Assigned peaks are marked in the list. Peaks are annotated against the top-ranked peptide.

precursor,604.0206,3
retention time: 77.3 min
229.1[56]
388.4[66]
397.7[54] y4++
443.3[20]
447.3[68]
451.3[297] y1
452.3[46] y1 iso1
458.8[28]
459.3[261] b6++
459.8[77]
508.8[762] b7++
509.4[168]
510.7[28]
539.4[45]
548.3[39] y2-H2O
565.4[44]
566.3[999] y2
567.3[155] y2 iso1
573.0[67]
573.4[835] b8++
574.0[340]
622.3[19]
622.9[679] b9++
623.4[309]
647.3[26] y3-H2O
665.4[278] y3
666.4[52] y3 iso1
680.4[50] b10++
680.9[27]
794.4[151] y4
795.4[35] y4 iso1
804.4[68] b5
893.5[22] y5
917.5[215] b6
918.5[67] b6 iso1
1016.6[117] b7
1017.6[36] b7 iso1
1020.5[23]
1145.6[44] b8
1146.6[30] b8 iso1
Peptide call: [TMTpro]-VAVDDIVEVDK[TMTpro], very high
Molecular formula: C68[13C]14H138N14[15N]4O26
Calculated mass: 1809.0381 Da
Error: +1.0 ppm
Bonds covered: 6 of 10
Protein: Large ribosomal subunit protein bL21 (rplU, A0A291Q7M9)
Measured neutral mass: 1809.040 Da
Order not fixed by the main ion series: V1-D5

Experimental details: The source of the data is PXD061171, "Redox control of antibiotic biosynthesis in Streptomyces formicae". The sample analysed here came from Streptomyces formicae. Sample conditions: material: whole-cell biomass; medium: SFM agar; time: 5 days growth. For digestion, trypsin was used. MS2 spectra: CID, acquired on Orbitrap Eclipse. Fragment tolerance: 0.5 m/z.